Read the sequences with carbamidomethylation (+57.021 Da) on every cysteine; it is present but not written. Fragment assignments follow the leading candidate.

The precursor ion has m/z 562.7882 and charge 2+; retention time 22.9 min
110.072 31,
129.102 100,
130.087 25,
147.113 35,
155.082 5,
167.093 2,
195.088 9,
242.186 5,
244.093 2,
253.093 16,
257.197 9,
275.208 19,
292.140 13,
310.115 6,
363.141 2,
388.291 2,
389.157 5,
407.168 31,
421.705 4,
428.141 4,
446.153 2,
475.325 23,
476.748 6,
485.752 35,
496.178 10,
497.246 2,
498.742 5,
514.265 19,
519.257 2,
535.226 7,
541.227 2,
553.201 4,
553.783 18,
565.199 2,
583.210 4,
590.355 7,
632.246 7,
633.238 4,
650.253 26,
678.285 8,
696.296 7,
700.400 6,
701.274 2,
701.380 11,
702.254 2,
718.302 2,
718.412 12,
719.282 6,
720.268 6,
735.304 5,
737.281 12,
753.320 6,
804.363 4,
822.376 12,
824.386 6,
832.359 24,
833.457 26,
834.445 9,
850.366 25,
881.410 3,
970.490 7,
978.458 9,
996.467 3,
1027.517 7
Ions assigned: [(147.113, "y1"), (275.208, "y2"), (388.291, "y3"), (475.325, "y4"), (590.355, "y5"), (718.412, "y6"), (970.490, "y8"), (485.752, "y8^2+"), (1027.517, "y9"), (514.265, "y9^2+"), (155.082, "b2"), (292.140, "b3"), (407.168, "b4"), (535.226, "b5"), (650.253, "b6"), (737.281, "b7"), (850.366, "b8"), (978.458, "b9"), (129.102, "y1-18"), (130.087, "y1-17"), (257.197, "y2-18"), (700.400, "y6-18"), (701.380, "y6-17"), (476.748, "y8-18^2+"), (389.157, "b4-18"), (632.246, "b6-18"), (719.282, "b7-18"), (720.268, "b7-17"), (832.359, "b8-18"), (822.376, "a8"), (553.783, "p-18^2+"), (167.093, "int. GH-28"), (195.088, "int. GH"), (242.186, "int. LK"), (244.093, "int. DQ"), (253.093, "int. HD"), (310.115, "int. GHD"), (446.153, "int. DQDS"), (496.178, "int. HDQD"), (110.072, "imm(H)")]
Rank 1: PGHDQDSLKK
Est. probability: 99%
Precursor mass error: -0.3 ppm
Explained intensity: 83%
Protein: Golgi-associated PDZ and coiled-coil motif-containing protein (GOPC, Q9HD26)
Protein's organism: Homo sapiens
Observed mass: 1123.562 Da

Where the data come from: The sample originates from Homo sapiens. Fragmentation technique: HCD.